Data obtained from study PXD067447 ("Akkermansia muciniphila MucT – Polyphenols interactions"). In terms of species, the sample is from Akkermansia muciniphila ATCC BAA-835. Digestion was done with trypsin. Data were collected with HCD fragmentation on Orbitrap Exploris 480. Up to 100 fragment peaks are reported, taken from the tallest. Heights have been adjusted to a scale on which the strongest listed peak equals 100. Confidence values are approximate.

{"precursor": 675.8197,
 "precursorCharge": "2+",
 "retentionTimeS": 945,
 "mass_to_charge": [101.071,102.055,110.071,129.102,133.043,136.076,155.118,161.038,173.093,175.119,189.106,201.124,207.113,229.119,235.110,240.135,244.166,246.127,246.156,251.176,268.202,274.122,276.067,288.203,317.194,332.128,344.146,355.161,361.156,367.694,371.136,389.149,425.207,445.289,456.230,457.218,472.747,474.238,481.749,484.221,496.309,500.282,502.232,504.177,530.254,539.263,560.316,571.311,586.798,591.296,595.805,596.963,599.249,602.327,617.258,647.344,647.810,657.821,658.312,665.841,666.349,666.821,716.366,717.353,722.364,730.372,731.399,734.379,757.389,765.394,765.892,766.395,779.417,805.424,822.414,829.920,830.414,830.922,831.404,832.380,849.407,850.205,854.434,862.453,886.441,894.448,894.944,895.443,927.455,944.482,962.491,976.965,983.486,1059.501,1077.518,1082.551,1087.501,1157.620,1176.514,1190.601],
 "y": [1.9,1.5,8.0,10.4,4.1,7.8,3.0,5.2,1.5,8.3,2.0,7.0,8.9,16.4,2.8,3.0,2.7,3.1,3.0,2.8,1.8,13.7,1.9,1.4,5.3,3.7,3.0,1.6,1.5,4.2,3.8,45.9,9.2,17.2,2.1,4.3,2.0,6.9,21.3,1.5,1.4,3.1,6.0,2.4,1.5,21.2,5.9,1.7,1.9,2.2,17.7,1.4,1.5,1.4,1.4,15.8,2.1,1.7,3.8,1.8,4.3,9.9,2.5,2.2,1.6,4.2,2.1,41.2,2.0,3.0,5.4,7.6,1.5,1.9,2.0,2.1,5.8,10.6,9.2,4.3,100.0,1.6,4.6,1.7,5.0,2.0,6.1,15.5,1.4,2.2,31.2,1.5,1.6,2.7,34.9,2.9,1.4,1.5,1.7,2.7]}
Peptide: GCLDIDSSDKAAR
Conf.: 0.99
Modified residues: none | Formula: C53H91N17O22S | Mass error: +0.2 ppm | Species: Akkermansia muciniphila | Measured neutral mass: 1349.625 Da
Ions assigned:
* 175.12 = y1
* 246.16 = y2
* 317.19 = y3
* 445.29 = y4
* 560.32 = y5
* 647.34 = y6
* 734.38 = y7
* 367.69 = y7^2
* 849.41 = y8
* 425.21 = y8^2
* 962.49 = y9
* 481.75 = y9^2
* 1077.52 = y10
* 539.26 = y10^2
* 1190.60 = y11
* 595.81 = y11^2
* 161.04 = b2
* 274.12 = b3
* 389.15 = b4
* 502.23 = b5
* 617.26 = b6
* 1176.51 = b12
* 716.37 = y7-H2O
* 717.35 = y7-NH3
* 832.38 = y8-NH3
* 944.48 = y9-H2O
* 472.75 = y9-H2O^2
* 1059.50 = y10-H2O
* 530.25 = y10-H2O^2
* 586.80 = y11-H2O^2
* 371.14 = b4-H2O
* 484.22 = b5-H2O
* 599.25 = b6-H2O
* 133.04 = a2
* 246.13 = a3
* 361.16 = a4
* 474.24 = a5
* 666.82 = precursor-H2O^2
* 201.12 = int. LD-CO
* 229.12 = int. LD
* 332.13 = int. CLD
* 344.15 = int. DID